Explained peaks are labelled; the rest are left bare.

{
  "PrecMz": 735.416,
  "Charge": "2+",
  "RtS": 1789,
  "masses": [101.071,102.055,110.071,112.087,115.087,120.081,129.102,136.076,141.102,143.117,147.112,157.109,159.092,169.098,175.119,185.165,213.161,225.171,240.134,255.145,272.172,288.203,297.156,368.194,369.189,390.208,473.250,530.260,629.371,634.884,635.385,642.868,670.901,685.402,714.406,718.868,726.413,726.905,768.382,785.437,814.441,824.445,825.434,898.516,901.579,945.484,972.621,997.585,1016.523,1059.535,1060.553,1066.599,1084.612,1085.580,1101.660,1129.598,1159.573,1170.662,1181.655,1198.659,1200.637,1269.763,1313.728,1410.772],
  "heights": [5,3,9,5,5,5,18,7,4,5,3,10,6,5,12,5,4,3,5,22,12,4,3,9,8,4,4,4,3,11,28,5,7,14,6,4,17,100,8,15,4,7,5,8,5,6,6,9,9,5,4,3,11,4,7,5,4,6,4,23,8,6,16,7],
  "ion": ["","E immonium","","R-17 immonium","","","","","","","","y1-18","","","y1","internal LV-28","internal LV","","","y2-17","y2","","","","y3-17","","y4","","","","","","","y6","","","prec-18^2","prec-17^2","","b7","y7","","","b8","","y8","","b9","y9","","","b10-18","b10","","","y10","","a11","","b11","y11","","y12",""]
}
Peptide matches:
* RLALAMELVSNPR	secure, 99%
Calculated monoisotopic mass: 1468.8184 Da | Backbone bonds with an ion: 12 of 12 | Protein: ABC transporter related (Amuc_0963, B2UQR0) | Residues: 145-157 | Taxon: Akkermansia muciniphila | Precursor neutral mass: 1468.817 Da | Residues whose order the peaks leave open: none

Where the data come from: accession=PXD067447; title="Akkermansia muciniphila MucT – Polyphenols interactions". The sample analysed here came from Akkermansia muciniphila ATCC BAA-835. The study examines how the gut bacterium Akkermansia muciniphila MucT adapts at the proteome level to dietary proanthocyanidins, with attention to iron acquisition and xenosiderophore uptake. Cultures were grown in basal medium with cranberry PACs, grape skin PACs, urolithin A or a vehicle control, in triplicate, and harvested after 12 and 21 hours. The sample: strain: MucT (ATCC BAA-835); material: cells; medium: basal medium; treatment: vehicle control; time: 21 h. The proteins underwent trypsin digestion. The peptide ions were fragmented by HCD; the mass spectrometer was Orbitrap Exploris 480.